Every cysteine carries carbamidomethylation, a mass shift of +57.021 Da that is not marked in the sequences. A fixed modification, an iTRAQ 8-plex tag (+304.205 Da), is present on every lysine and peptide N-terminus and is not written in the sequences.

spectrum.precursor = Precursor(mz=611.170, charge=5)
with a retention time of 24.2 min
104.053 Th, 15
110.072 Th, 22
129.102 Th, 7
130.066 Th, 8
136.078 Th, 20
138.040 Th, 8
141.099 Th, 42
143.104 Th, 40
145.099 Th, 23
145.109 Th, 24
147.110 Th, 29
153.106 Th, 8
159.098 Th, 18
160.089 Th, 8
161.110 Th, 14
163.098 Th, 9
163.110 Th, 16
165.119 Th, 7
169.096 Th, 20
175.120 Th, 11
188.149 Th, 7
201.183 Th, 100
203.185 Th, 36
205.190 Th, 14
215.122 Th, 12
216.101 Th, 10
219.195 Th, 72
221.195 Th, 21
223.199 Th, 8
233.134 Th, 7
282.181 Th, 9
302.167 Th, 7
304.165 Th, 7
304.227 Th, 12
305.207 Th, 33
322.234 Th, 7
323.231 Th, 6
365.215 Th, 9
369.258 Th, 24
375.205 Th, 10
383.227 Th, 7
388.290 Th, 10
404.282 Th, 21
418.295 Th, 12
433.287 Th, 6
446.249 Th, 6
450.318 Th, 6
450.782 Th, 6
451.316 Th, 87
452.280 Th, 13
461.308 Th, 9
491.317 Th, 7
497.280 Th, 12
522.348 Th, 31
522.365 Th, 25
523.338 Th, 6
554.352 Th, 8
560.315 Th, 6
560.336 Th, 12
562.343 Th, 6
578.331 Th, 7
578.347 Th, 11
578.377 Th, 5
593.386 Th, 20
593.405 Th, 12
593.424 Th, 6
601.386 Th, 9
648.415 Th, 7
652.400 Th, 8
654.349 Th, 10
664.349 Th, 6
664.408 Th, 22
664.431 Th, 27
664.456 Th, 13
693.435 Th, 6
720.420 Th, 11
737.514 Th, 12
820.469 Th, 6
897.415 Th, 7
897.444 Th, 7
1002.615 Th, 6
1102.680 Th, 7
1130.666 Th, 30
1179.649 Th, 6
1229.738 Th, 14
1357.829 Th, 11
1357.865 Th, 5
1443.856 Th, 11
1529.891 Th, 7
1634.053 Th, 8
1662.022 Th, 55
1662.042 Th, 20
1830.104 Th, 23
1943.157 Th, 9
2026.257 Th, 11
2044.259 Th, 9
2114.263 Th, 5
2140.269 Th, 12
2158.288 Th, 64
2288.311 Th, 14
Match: KYTEVKPALTNMVAAAK
Estimated probability: 99%
Elemental formula: C110[13C]28H235N33[15N]4O36S | Calculated monoisotopic mass: 3050.8237 Da | Matched intensity: 28% | Cleavages seen: 12 of 16 | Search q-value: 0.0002 | Order taken from the database: Y2-E4, P7-A8, M12-V13
Fragment ions: 104.053 imm. M, 136.078 imm. Y, 282.181 int. PAL, 369.258 b1++, 383.227 int. PALT, 451.316 y1, 522.348 y2, 593.386 y3, 648.415 b9+++, 664.431 y4, 737.514 b1, 1130.666 b4, 1229.738 b5, 1662.042 b6, 1830.104 b8, 2026.257 b10-H2O, 2044.259 b10, 2140.269 b11-H2O, 2158.288 b11

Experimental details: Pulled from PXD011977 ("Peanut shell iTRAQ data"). The biological material was derived from Arachis hypogaea. Conditions of this sample: run type: fraction series; material: shell; extract: high-pH reversed-phase peptide fraction; itraq channels: mixed treatment conditions. Digestion: trypsin. The mass spectrometer used for acquisition was TripleTOF 5600.